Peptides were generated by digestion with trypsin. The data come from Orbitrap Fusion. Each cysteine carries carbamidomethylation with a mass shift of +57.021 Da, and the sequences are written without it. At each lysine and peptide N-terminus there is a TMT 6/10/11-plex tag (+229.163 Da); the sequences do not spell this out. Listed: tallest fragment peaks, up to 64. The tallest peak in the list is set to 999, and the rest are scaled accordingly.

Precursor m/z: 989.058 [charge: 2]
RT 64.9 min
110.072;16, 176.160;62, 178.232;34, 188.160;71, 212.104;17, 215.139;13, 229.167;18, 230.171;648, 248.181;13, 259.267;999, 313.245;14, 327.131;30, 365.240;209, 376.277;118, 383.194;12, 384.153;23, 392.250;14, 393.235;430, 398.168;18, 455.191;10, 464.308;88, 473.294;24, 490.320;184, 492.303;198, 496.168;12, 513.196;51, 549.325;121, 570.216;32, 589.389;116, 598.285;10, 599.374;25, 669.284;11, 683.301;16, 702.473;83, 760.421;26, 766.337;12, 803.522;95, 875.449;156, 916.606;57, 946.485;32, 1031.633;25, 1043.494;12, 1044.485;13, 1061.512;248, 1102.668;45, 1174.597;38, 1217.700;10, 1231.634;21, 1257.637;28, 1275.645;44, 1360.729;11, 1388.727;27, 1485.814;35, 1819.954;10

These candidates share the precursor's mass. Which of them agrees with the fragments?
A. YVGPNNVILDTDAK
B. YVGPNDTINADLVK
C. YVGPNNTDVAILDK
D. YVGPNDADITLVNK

D, that is, YVGPNDADITLVNK. Matches (b and y ions) = 7 for A, 9 for B, 7 for C and 20 for D.

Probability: 99%
Fragment ions:
mz,ion
212.104,internal PN
215.139,internal IT
230.171,whole tag
327.131,internal PND
365.240,a1
376.277,y1
384.153,internal GPND
393.235,b1
398.168,internal PNDA
464.308,a2
473.294,y2-17
490.320,y2
492.303,b2
513.196,internal PNDAD
549.325,b3
589.389,y3
702.473,y4
760.421,b5
803.522,y5
875.449,b6
916.606,y6
946.485,b7
1031.633,y7
1043.494,b8-18
1044.485,b8-17
1061.512,b8
1102.668,y8
1174.597,b9
1217.700,y9
1257.637,b10-18
1275.645,b10
1360.729,a11
1388.727,b11
1485.814,y12